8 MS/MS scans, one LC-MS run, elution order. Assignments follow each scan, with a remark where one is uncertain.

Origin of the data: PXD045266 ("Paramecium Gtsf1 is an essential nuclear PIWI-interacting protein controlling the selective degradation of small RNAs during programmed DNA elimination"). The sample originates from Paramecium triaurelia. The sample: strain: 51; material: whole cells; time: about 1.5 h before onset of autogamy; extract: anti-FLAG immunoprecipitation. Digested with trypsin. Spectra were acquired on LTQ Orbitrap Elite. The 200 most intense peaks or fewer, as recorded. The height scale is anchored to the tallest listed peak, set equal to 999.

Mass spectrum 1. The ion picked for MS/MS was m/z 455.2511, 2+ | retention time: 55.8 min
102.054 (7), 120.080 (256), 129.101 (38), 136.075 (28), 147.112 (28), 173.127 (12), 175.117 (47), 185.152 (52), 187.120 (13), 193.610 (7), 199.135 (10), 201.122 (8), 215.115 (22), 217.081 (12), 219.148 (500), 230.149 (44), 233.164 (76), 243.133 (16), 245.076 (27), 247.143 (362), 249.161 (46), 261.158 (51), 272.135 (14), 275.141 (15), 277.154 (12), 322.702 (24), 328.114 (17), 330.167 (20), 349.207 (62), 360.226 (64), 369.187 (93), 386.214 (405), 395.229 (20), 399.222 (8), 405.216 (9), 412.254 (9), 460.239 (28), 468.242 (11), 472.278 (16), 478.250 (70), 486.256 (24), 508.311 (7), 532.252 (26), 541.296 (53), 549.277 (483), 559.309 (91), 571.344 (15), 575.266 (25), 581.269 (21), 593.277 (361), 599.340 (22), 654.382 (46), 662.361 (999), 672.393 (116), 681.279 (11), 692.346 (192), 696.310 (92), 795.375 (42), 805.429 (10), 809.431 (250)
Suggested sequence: no peptide assigned
Neutral mass: 908.488 Da

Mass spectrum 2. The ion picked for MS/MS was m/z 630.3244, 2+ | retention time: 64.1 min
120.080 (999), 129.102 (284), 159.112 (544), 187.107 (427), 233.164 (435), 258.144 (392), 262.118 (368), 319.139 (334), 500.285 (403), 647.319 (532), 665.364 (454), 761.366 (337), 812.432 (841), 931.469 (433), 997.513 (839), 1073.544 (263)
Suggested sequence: SVAAGLNPM[Oxidation]DLR (fairly high)
Formula: C52H90N16O18S; Precursor error: +0.2 ppm; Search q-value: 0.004; Neutral mass: 1258.634 Da
Annotation: 159.11: a2, 187.11: b2, 258.14: b3, 647.32: y5, 761.37: y6, 931.47: y8, 1073.54: y10

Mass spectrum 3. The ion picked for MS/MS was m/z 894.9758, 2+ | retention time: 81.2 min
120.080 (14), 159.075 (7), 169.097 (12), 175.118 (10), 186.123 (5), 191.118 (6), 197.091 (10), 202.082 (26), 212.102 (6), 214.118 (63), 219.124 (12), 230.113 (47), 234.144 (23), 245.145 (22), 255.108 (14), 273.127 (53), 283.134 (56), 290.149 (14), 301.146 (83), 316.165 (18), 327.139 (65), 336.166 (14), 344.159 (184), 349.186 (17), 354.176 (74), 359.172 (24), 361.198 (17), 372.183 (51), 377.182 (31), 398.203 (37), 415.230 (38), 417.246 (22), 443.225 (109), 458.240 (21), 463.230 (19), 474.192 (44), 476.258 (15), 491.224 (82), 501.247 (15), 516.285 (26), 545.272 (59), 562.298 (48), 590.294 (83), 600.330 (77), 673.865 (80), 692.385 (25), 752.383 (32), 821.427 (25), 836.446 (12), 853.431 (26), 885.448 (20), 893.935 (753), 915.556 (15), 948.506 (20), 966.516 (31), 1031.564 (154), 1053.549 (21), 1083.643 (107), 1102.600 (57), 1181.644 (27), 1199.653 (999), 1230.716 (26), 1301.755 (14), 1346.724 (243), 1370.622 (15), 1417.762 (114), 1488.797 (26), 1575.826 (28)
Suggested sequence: none found
Neutral mass: 1787.937 Da

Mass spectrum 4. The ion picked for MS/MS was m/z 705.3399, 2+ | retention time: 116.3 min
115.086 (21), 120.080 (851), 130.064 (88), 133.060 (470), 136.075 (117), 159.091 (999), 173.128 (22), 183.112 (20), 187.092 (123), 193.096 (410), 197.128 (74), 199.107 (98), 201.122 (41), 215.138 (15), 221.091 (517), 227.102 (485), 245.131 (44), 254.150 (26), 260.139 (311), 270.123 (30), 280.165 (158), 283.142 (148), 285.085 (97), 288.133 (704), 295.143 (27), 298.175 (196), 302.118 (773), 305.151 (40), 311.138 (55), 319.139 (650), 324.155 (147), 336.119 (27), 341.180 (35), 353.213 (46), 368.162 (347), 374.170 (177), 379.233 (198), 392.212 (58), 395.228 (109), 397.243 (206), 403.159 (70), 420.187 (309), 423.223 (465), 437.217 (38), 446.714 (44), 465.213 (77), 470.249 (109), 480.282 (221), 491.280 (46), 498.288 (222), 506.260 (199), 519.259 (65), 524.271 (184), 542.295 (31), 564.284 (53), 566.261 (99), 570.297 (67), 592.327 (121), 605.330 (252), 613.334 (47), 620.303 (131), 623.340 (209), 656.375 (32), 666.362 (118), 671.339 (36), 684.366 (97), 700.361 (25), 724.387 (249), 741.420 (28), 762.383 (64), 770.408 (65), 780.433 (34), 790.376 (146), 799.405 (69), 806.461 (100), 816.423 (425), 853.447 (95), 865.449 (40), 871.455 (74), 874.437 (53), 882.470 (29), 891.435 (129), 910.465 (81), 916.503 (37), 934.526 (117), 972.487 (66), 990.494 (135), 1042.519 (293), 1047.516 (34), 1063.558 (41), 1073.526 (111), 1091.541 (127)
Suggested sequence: unassigned
Neutral mass: 1408.665 Da

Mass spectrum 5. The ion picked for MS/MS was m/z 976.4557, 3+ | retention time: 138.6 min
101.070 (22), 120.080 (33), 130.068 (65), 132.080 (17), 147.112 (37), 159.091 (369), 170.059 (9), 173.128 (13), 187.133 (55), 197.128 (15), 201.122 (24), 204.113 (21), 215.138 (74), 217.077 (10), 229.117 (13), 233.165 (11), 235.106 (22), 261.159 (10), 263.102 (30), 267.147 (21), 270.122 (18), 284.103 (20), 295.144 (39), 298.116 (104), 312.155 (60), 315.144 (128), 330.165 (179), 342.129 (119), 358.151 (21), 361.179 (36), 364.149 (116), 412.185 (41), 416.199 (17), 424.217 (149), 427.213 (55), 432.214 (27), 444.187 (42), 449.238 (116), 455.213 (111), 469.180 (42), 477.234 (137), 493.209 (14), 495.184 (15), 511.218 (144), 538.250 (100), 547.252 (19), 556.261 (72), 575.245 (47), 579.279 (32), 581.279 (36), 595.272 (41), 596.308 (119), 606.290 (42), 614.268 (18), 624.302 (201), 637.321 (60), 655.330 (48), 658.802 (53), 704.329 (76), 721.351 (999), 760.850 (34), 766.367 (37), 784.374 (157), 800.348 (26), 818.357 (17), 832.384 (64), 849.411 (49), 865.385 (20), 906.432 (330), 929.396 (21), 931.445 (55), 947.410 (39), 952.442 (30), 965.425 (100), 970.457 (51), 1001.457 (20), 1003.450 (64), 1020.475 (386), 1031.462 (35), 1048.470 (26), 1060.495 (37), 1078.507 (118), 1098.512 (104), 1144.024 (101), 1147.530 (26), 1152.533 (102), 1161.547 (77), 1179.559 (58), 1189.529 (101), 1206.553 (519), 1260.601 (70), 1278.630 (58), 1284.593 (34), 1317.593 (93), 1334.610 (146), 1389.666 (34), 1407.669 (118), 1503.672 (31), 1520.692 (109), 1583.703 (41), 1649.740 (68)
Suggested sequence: unknown
Neutral mass: 2926.345 Da

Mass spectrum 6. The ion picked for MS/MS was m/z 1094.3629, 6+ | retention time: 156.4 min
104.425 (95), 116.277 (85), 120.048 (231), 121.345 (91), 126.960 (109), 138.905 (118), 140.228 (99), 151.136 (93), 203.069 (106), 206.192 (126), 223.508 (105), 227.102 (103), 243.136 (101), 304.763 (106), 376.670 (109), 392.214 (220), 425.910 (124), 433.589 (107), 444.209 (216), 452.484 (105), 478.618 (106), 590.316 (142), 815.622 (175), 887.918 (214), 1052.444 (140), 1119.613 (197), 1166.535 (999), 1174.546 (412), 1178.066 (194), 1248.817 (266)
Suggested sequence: none found
Neutral mass: 6560.134 Da

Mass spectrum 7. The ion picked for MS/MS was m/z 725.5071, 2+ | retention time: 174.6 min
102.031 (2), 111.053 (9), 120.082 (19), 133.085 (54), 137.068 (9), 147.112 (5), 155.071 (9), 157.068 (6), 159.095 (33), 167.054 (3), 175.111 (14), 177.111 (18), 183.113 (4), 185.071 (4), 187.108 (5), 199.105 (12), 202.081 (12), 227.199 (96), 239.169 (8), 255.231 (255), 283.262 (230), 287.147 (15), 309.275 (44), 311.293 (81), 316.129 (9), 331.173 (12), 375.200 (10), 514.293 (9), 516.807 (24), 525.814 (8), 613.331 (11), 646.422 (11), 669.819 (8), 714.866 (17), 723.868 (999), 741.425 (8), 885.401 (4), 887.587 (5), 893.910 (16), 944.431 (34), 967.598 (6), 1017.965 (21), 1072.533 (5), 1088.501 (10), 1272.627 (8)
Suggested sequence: unknown
Neutral mass: 1449.000 Da

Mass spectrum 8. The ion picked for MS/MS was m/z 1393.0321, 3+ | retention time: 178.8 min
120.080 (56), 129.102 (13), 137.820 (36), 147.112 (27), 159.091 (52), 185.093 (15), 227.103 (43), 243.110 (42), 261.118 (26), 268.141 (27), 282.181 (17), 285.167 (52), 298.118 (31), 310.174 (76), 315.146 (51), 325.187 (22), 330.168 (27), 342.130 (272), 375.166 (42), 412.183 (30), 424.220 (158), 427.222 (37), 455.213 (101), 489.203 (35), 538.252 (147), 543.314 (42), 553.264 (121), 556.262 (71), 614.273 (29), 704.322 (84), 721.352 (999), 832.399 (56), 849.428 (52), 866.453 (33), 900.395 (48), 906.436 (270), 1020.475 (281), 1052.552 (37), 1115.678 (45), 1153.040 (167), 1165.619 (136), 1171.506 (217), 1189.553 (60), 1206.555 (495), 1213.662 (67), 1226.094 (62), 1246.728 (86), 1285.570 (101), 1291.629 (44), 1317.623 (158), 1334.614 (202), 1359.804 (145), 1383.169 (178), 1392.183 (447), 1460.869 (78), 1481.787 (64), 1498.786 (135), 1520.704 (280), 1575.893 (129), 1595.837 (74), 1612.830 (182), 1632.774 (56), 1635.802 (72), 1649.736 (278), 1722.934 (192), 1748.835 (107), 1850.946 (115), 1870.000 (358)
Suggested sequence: no confident match
Neutral mass: 4176.074 Da